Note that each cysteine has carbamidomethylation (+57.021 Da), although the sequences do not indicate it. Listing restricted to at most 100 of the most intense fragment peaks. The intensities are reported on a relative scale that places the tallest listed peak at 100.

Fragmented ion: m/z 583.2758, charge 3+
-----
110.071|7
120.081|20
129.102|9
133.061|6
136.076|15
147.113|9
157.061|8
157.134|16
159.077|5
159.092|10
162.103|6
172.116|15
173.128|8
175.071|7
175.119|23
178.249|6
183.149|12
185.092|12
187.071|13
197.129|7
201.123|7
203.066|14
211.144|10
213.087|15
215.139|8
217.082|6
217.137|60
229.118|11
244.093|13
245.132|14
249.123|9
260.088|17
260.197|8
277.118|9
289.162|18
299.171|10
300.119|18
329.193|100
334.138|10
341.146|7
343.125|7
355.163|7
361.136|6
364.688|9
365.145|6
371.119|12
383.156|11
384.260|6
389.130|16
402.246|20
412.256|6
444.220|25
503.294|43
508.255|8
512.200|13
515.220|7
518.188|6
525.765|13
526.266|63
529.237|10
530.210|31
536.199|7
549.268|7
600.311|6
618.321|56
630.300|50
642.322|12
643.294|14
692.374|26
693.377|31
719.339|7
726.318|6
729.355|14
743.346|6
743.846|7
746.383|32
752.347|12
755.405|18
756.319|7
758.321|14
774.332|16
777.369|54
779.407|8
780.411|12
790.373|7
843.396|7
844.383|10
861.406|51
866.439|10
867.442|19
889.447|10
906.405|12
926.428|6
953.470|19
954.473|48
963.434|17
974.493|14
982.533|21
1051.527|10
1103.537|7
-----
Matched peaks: 175.119 -> y1+ +R, 289.162 -> y2+ +N, 402.246 -> y3+ +I, 503.294 -> y4+ +T, 618.321 -> y5+ +D, 746.383 -> y6+ +Q, 861.406 -> y7+ +D, 974.493 -> y8+ +I, 1103.537 -> y9+ +E, 752.347 -> y13++, 245.132 -> b2+ +ML, 774.332 -> b7+, 600.311 -> y5-H2O+, 729.355 -> y6-NH3+, 364.688 -> y6-H2O++, 843.396 -> y7-H2O+, 844.383 -> y7-NH3+, 743.346 -> y13-H2O++, 756.319 -> b7-H2O+, 217.137 -> a2+, 300.119 -> internal-PDS, 530.210 -> internal-PDSTE, 643.294 -> internal-PDSTEI, 743.846 -> y13-H2O++ M+1
Proposed peptides: {"MLPDSTEIDQDTINR": "near certain, 99%"}
Molecular formula: C71H118N20O29S
Monoisotopic mass: 1746.8094 Da
Precursor error: -2.2 ppm
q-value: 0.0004
Precursor neutral mass: 1746.806 Da
Termini: one end was not made by the enzyme

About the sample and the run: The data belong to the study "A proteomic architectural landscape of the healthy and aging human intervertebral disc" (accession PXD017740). The sample is from Homo sapiens. Conditions of this sample: material: intervertebral disc; extract: 4M guanidine hydrochloride extract, tryptic peptides; fraction: high pH reversed-phase fraction 2. The digesting enzyme was trypsin. Fragmentation: HCD; instrument: Orbitrap Fusion Lumos.